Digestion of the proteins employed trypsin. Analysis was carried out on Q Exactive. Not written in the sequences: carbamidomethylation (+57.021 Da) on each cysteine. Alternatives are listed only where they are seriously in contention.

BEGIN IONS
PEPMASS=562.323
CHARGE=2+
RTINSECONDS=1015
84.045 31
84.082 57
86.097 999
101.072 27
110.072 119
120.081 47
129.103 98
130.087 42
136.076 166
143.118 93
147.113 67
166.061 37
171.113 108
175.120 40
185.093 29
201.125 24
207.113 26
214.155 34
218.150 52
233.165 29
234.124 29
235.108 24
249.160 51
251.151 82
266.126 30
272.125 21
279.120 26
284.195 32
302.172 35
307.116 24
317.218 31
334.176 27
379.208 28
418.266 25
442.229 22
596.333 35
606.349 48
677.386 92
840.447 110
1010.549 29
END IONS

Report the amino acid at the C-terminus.
K = lysine.

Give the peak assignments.
y1 at 147.113, y2 at 218.150, y3 at 317.218, y4 at 418.266, y6 at 606.349, y7 at 677.386, y8 at 840.447, y10 at 1010.549, b2 at 171.113, b3 at 284.195, y1-H2O at 129.103, y1-NH3 at 130.087, y2-NH3 at 201.125, a2 at 143.118, internal YA-CO at 207.113, internal YA at 235.108, internal TTV at 302.172, internal GIY at 334.176, imm K-NH3 at 84.082, imm L/I at 86.097, imm Y at 136.076

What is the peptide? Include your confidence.
* IGIYASTTVAK | very high

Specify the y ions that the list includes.
y1, y2, y3, y4, y6, y7, y8 and y10.